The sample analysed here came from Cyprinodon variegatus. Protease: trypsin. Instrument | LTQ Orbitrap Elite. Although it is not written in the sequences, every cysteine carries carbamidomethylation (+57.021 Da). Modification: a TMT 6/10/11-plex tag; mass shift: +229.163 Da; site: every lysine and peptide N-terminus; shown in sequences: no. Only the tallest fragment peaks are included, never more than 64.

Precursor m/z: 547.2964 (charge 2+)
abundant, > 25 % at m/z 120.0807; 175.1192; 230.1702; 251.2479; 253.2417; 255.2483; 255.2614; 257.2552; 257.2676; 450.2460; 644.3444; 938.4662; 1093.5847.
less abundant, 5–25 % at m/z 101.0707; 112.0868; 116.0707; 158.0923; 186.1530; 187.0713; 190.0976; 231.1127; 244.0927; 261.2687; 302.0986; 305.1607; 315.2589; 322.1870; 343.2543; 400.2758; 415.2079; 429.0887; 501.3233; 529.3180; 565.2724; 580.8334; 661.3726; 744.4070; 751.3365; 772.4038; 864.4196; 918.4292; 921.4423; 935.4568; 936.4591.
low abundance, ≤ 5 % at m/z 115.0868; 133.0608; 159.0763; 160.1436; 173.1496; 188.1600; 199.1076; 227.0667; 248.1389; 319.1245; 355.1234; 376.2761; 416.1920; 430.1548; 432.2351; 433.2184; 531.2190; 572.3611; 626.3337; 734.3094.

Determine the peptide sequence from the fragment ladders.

Converting the precursor at m/z 547.2964 (2+) to neutral mass gives 1092.578 Da.

y series, read from the C-terminus, starting from water plus a proton (19.018):
y1 175.1192: +156.1014 = R
y2 322.1870: +147.0678 = F
y3 450.2460: +128.0590 = Q
y4 565.2724: +115.0264 = D
y? 751.3365: +186.0641 = a gap that could be W, or A + D, or E + G
Intact peptide (MH+) less the final y ion: 342.25 = L/I with the terminal +229.16

The b-ion series, read from the N-terminus, with a start of 1.007 (one proton):
b1 343.2543: +342.2470 = L/I with the terminal +229.16
b2 400.2758: +57.0215 = G
b3 529.3180: +129.0422 = E
b4 644.3444: +115.0264 = D
b5 772.4038: +128.0594 = Q
Gap from the last b ion to MH+ - H2O: 303.17 = a gap that could be F + R

The matching sequence is IGEDQFR, which has a calculated mass of 1092.577 Da. Caveat: nothing in these steps tells L from I.

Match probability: 99%
Matched peaks:
101.0707  imm(Q)
112.0868  imm(R-NH3)
120.0807  imm(F)
158.0923  y1-NH3
175.1192  y1
230.1702  cleaved tag
302.0986  int GED
305.1607  y2-NH3
315.2589  a1
322.1870  y2
343.2543  b1
400.2758  b2
430.1548  int GEDQ
432.2351  y3-H2O
433.2184  y3-NH3
450.2460  y3
501.3233  a3
529.3180  b3
565.2724  y4
626.3337  b4-H2O
644.3444  b4
734.3094  y6-NH3
744.4070  a5
751.3365  y6
772.4038  b5
1093.5847  precursor